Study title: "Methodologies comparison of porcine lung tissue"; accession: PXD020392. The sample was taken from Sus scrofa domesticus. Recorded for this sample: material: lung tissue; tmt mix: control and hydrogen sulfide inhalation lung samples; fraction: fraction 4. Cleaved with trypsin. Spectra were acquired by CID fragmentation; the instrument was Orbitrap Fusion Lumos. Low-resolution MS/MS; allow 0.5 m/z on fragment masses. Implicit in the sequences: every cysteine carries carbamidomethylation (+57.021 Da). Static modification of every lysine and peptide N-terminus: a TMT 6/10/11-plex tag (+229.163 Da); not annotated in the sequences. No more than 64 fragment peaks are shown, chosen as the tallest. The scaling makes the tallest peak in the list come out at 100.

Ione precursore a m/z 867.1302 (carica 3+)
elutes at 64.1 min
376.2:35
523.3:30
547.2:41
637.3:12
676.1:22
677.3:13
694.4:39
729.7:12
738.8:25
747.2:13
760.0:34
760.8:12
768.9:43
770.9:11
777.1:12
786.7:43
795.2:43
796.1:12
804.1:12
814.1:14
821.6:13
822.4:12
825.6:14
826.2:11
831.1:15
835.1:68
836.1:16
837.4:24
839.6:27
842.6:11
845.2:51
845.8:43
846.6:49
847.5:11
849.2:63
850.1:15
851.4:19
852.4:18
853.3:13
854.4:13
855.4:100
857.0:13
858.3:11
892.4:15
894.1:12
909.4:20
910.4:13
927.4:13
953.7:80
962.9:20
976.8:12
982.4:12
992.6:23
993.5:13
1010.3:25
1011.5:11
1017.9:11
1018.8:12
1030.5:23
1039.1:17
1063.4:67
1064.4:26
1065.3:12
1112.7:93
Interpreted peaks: [(376.2, "y1"), (523.3, "y2"), (637.3, "y3"), (694.4, "y4"), (909.4, "y6"), (1010.3, "y7"), (768.9, "y12²⁺"), (547.2, "b3"), (1063.4, "b9"), (738.8, "b13²⁺"), (845.8, "b15²⁺"), (953.7, "b17²⁺"), (1039.1, "b19²⁺"), (1112.7, "b20²⁺"), (892.4, "y6-NH3"), (795.2, "y5 or b14²⁺"), (992.6, "b8 or y7-H2O"), (910.4, "y6+i"), (1011.5, "y7+i"), (1064.4, "b9+i")]
Call: FGIPSSSSAPSQTLTNTGNFK
Estimated confidence: 99%
Next best: none close
Molecular formula: C109[13C]8H185N27[15N]2O37
Monoisotopic mass: 2598.3695 Da
Error: -0.3 ppm
Precursor neutral mass: 2598.369 Da
Stretches of unproven order: F1-I3, P4-A9, P10-T13, N16-T17